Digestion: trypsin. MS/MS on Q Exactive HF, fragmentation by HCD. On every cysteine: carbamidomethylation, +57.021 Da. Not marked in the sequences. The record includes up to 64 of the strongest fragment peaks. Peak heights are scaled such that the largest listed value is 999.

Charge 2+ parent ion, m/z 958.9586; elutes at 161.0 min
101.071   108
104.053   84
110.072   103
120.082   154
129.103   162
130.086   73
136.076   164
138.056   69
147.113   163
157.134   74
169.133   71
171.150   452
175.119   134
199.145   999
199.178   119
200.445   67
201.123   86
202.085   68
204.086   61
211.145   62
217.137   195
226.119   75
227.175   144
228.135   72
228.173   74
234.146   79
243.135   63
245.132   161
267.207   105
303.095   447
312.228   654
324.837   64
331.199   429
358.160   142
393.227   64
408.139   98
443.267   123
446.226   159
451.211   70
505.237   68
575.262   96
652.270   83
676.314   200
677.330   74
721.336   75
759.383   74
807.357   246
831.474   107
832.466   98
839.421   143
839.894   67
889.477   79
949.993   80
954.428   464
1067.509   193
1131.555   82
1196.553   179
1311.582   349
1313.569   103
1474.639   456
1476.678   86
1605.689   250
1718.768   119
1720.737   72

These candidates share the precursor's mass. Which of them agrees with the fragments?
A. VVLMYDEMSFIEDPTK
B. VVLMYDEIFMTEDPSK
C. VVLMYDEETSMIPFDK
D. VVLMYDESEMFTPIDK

Answer: B (VVLMYDEIFMTEDPSK). The number of matched b and y ions is 10 for A, 17 for B, 10 for C and 10 for D.

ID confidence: 99%
Explained peaks: 104.05 (Imm-M), 120.08 (Imm-F), 129.10 (y1-H2O), 130.09 (y1-NH3), 136.08 (Imm-Y), 147.11 (y1), 171.15 (a2), 199.15 (b2), 217.14 (internal-LM-CO), 234.15 (y2), 243.14 (internal-EI), 245.13 (internal-LM), 312.23 (b3), 331.20 (y3), 358.16 (internal-DEI), 408.14 (internal-YDE), 443.27 (b4), 446.23 (y4), 575.26 (y5), 676.31 (y6), 807.36 (y7), 954.43 (y8), 1067.51 (y9), 1196.55 (y10), 1311.58 (y11), 1474.64 (y12), 1605.69 (y13), 1718.77 (y14)